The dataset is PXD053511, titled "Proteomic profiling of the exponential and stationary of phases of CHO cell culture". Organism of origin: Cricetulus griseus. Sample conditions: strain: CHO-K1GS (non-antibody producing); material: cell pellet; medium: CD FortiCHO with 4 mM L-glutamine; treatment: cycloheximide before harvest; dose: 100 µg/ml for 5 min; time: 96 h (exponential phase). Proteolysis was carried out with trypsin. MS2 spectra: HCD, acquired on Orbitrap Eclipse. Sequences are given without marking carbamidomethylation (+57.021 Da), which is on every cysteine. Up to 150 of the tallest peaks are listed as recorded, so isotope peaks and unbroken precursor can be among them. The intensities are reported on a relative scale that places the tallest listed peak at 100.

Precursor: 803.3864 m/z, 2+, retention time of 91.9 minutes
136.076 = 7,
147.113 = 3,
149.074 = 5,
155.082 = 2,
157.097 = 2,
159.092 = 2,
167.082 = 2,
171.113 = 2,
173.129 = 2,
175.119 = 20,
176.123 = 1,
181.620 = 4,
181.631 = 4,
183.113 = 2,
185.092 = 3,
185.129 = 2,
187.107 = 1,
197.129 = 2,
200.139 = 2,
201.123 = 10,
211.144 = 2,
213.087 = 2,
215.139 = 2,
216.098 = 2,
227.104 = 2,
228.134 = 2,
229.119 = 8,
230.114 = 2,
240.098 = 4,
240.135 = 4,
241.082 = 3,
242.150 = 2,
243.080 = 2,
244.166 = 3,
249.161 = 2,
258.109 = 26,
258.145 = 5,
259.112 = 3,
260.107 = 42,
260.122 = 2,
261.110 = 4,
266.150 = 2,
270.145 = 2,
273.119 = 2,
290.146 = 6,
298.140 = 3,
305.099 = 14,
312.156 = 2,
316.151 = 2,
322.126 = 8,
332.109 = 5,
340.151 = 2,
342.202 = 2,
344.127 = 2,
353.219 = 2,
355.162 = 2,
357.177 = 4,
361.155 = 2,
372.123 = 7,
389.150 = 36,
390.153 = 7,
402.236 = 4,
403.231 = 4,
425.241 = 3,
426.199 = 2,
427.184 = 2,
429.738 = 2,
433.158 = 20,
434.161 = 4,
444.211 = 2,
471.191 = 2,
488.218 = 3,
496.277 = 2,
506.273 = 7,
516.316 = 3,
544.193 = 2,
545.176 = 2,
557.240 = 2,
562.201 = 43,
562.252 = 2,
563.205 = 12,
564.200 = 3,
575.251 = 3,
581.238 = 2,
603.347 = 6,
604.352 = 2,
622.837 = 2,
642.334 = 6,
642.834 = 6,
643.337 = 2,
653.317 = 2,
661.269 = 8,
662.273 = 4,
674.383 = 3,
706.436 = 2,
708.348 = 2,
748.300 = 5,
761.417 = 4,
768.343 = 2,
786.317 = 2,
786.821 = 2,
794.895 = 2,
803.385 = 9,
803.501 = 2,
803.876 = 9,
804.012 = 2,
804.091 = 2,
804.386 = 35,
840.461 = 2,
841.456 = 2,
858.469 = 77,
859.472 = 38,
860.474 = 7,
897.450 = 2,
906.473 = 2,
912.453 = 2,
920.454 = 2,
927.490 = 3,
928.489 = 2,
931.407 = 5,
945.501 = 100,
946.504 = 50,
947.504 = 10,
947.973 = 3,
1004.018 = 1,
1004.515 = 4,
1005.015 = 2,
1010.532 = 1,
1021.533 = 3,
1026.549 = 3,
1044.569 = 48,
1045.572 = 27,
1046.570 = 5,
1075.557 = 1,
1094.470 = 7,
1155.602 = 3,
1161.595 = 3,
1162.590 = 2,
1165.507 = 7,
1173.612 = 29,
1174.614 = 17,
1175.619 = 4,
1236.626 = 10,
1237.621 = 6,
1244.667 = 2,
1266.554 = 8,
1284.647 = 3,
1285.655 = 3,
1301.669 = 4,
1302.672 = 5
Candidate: [+42.0106]-MMQEVSPSASLIDR [99%]
Molecular formula: C66H112N18O24S2
Explained intensity: 74%
Taxon: Cricetulus griseus
Ion assignments:
175.119: y(1)
290.146: y(2)
403.231: y(3)
516.316: y(4)
603.347: y(5)
674.383: y(6)
761.417: y(7)
858.469: y(8)
429.738: y(8)(2+)
945.501: y(9)
1044.569: y(10)
1173.612: y(11)
1301.669: y(12)
305.099: b(2)
433.158: b(3)
562.201: b(4)
661.269: b(5)
748.300: b(6)
273.119: y(2)-NH3
840.461: y(8)-H2O
927.490: y(9)-H2O
1155.602: y(11)-H2O
1284.647: y(12)-NH3
642.334: y(12)-H2O(2+)
708.348: y(13)-NH3(2+)
544.193: b(4)-H2O
545.176: b(4)-NH3
803.385: p(2+)
157.097: SP-CO internal
167.082: SP-H2O internal
173.129: SL-CO internal
183.113: SL-H2O internal
185.092: SP internal
187.107: VS internal
201.123: SL internal
230.114: QE-CO internal
240.098: QE-H2O internal
258.109: QE internal
260.107: MQ internal
298.140: EVS-H2O internal
316.151: EVS internal
357.177: QEV internal
389.150: MQE internal
444.211: QEVS internal
488.218: MQEV internal
176.123: y(1)+i
259.112: QE internal+i
261.110: MQ internal+i
390.153: MQE internal+i
434.161: b(3)+i
563.205: b(4)+i
604.352: y(5)+i
642.834: y(12)-H2O(2+)+i
643.337: y(12)-H2O(2+)+2i
662.273: b(5)+i
859.472: y(8)+i
860.474: y(8)+2i
928.489: y(9)-H2O+i
946.504: y(9)+i
947.504: y(9)+2i
1045.572: y(10)+i
1046.570: y(10)+2i
1174.614: y(11)+i
1175.619: y(11)+2i
1285.655: y(12)-NH3+i
1302.672: y(12)+i
Looks chimeric with: DLLTAYYDVDYEK, 2+, precursor 804.38. Ions: y(1) 147.113, b(2) 229.119, b(3) 342.202, y(5) 653.317, y(6) 768.343, y(7) 931.407, y(8) 1094.470, y(9) 1165.507, y(10) 1266.554